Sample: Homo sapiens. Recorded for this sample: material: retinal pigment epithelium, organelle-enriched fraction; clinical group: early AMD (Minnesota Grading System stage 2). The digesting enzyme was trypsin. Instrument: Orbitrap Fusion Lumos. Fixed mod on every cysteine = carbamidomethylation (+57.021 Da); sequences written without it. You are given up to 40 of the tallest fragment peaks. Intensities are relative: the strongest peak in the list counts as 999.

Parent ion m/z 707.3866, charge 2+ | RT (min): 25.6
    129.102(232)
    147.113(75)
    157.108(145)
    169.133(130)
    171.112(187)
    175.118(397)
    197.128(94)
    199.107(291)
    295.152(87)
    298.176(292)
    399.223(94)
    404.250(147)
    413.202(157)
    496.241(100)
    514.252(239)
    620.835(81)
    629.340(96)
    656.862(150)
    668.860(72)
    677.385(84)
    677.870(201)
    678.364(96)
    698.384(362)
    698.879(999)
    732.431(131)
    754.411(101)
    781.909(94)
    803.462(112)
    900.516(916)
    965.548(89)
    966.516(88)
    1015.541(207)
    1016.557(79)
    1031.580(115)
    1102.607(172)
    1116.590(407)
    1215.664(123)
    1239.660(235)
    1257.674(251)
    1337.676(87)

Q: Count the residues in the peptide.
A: The peptide has 12 residues.

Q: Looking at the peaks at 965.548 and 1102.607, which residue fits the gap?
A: Observed difference: 137.059. Matching residue: histidine (H). Residue mass: 137.059.

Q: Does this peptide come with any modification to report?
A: No, nothing to report.

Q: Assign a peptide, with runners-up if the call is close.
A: RPEEVALGLHHR 95%

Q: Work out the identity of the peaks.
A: 175.118 [y1+]; 732.431 [y6+]; 803.462 [y7+]; 1031.580 [y9+]; 1257.674 [y11+]; 629.340 [y11++]; 965.548 [b9+]; 1102.607 [b10+]; 1239.660 [b11+]; 157.108 [y1-H2O+]; 295.152 [y2-NH3+]; 620.835 [y11-NH3++]; 698.384 [precursor-H2O++]; 698.879 [precursor-NH3++]
Looks chimeric with: TPVTDPATGAVKEK, 2+, precursor 707.38. Ions: 147.113 [y1+]; 199.107 [b2+]; 298.176 [b3+]; 399.223 [b4+]; 404.250 [y3+]; 514.252 [b5+]; 900.516 [y9+]; 1015.541 [y10+]; 1116.590 [y11+]; 1215.664 [y12+]